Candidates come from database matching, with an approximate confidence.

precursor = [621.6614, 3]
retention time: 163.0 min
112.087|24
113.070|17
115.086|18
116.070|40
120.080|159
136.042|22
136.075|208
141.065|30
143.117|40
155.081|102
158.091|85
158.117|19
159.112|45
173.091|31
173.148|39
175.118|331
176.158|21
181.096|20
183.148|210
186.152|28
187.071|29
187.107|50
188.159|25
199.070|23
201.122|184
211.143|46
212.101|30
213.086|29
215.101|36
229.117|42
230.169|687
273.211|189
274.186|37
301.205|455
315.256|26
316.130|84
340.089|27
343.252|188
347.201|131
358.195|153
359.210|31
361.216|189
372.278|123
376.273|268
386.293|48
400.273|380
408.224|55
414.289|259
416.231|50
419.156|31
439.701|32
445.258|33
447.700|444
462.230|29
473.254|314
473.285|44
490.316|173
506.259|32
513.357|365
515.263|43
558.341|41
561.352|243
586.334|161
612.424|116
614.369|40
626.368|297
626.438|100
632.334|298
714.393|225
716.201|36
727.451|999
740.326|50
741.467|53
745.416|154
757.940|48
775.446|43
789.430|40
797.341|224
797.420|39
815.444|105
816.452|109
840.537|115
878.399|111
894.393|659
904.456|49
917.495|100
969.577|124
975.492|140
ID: [TMT6plex]-AVLVDLEPGTM[Dioxidation]DSVR
ID confidence: 0.90
Alternative assignments: none in contention
Modifications: a TMT 6/10/11-plex tag on the N-terminus and dioxidation on M11
Precursor mass error: -1.8 ppm
Explained intensity: 52%
Bond coverage: 12 of 14
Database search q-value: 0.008
Residues whose order the peaks leave open: T10-D12
Peak assignments: Imm-R-NH3 (112.09); int. PG (155.08); y1-NH3 (158.09); int. SV-CO (159.11); y1 (175.12); int. SV (187.11); int. DL-CO (201.12); int. VD (215.10); int. DL (229.12); whole tag (230.17); a1 (273.21); y2 (274.19); b1 (301.21); y3 (361.22); a2 (372.28); b2 (400.27); int. PGTM[Dioxidation] (419.16); y8(2+) (447.70); b3 (513.36); b4 (612.42); b5 (727.45); y6 (740.33); y7 (797.34); b6 (840.54); y8 (894.39); b7 (969.58)

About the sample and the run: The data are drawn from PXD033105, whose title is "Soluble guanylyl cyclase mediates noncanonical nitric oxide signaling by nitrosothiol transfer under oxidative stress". Species listed for the study: Mus musculus and Rattus norvegicus. Digested with trypsin. Instrument of acquisition: Q Exactive HF.